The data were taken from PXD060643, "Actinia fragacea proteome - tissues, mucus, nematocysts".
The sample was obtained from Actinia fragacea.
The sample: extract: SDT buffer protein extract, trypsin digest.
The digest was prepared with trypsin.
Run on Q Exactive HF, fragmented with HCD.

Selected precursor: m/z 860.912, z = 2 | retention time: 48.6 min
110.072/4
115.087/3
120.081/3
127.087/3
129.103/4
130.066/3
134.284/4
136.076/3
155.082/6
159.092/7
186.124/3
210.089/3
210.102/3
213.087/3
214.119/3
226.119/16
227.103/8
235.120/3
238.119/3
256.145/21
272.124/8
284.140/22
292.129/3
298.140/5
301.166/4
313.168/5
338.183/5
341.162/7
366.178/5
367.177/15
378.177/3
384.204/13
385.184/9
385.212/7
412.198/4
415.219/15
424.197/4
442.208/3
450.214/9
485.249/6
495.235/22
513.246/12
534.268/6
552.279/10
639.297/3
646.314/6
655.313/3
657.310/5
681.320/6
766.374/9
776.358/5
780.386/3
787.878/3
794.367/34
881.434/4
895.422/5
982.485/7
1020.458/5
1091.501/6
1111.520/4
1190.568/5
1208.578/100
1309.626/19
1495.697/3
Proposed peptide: AGPWTPETTVEHPEAV
Confidence: 0.99
PTMs: none; Chemical formula: C77H113N19O26; Specificity: one end was not made by the enzyme
Annotation: {"y11": 1208.578, "b5-H2O": 495.235, "int PW": 284.140, "int PW-CO": 256.145, "y12": 1309.626, "b3": 226.119, "int PWT-H2O": 367.177, "y4": 415.219, "a4": 384.204, "b5": 513.246, "y5": 552.279, "int PWT": 385.184, "int PE": 227.103, "int GPW": 341.162, "y9": 982.485, "W immonium": 159.092, "y6": 681.320, "int GP": 155.082, "a5": 485.249, "y5-H2O": 534.268, "y12-H2O 2+": 646.314, "int PETTVE": 657.310, "y11-H2O": 1190.568, "int PEA": 298.140, "int VEH": 366.178, "y8": 881.434, "y10": 1111.520, "b4": 412.198, "H immonium": 110.072, "y13": 1495.697, "y14-H2O 2+": 787.878, "y7": 780.386, "y12 2+": 655.313, "int HP": 235.120, "int GP-CO": 127.087, "int GPWT": 442.208}